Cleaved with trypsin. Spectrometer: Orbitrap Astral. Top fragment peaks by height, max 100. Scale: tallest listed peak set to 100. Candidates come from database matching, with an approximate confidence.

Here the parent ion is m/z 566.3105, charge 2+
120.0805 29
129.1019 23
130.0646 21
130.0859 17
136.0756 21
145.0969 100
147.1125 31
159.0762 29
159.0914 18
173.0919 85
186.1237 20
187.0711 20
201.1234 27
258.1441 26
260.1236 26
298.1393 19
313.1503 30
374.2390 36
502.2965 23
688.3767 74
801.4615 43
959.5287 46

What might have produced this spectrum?
TASAIWQGGLK (confidence 99%)

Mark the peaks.
a(2) 145.10, b(2) 173.09, y(6) 688.38, y(9) 959.53, y(7) 801.46, y(4) 374.24, y(1) 147.11, b(4)-H2O 313.15, AS internal 159.08, b(3) 260.12, y(5) 502.30, y(1)-H2O 129.10, Imm-W 159.09, y(1)-NH3 130.09

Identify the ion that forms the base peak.
For m/z 145.0969, the assignment is a(2): the first 2 residues (TA), charge 1+, minus CO.